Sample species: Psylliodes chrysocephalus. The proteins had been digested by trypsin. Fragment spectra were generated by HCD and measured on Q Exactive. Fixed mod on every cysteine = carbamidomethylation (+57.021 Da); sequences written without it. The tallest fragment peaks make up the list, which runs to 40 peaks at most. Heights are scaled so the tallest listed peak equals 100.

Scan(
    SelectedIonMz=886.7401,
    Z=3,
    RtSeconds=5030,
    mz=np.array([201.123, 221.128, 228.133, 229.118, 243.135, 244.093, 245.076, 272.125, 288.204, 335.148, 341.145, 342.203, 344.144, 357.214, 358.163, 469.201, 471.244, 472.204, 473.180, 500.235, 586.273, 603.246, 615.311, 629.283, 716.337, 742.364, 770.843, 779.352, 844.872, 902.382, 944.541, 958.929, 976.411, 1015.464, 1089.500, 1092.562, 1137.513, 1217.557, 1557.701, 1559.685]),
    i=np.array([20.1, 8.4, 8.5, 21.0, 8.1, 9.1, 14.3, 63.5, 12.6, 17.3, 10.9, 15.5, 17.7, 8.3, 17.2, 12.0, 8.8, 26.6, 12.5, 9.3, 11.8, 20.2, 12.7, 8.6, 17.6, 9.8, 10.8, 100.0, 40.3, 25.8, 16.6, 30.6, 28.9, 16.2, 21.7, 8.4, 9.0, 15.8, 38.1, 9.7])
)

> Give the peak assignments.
{"201.12": "internal DL-CO", "229.12": "internal DL", "243.14": "internal Q[Deamidated]L", "244.09": "internal NE", "245.08": "internal DQ[Deamidated]", "272.13": "b3", "335.15": "y2", "341.15": "internal PNE", "342.20": "internal LLD", "344.14": "internal DLD", "358.16": "internal LDQ[Deamidated]", "469.20": "internal PNEQ", "471.24": "internal LDQ[Deamidated]L", "472.20": "y3", "500.24": "b5", "603.25": "y4", "629.28": "b6", "716.34": "y5", "742.36": "b7", "770.84": "y12-NH3++", "779.35": "y12++", "844.87": "y13++", "902.38": "y14++", "958.93": "y15++", "976.41": "y7", "1015.46": "y16++", "1089.50": "y8", "1137.51": "y18++", "1217.56": "y9", "1557.70": "y12"}

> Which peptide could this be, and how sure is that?
GVDLDQ[Deamidated]LLDMPNEQLMELMHCR
Confidence: almost certain, 99%
Next best: none found

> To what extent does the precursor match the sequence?
With a calculated m/z of 886.7392, the error comes to +1.0 ppm.

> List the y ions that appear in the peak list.
y2, y3, y4, y5, y7, y8, y9, y12, y13, y14, y15, y16 and y18.

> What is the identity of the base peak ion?
The peak at m/z 779.352 is y12++: the last 12 residues (PNEQLMELMHCR), charge 2+.

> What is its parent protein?
40S ribosomal protein S15 (PSYICH_LOCUS1967, A0A9P0G803), residues 22 to 43.